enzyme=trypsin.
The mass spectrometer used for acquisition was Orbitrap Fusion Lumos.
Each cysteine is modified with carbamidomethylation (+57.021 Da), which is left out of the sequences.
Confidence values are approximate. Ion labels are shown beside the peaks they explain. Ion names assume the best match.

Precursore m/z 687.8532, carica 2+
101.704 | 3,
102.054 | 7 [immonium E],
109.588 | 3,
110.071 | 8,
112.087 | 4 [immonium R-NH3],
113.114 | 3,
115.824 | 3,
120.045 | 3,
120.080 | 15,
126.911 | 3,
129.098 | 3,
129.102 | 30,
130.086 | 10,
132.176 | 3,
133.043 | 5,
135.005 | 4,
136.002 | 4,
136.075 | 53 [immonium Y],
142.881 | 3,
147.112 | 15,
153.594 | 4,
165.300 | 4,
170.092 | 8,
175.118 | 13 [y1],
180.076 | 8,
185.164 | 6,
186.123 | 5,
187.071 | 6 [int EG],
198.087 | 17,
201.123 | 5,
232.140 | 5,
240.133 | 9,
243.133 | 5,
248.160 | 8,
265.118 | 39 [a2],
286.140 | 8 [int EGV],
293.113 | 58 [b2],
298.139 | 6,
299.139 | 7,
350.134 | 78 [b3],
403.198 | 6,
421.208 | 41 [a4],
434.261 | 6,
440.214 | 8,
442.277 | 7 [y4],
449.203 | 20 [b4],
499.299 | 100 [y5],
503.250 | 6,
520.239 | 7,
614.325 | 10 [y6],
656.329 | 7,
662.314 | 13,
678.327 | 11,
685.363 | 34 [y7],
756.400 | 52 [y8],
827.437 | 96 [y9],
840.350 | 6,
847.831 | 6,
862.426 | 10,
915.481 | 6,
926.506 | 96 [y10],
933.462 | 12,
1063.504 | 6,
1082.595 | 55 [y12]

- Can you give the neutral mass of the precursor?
  The calculation (m/z − 1.00728) × 2 returns 1373.692 Da.

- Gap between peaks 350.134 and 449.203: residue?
  Taking the difference yields 99.069, in agreement with valine (V), residue mass 99.068.

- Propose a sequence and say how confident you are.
    YEGVVAAADGPGIR, probability 0.99

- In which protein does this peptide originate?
  Copper resistance protein NlpE (CTI18_00645, A0A2G8I944), residues 44 to 57; it is shared, with other genes numbering 5.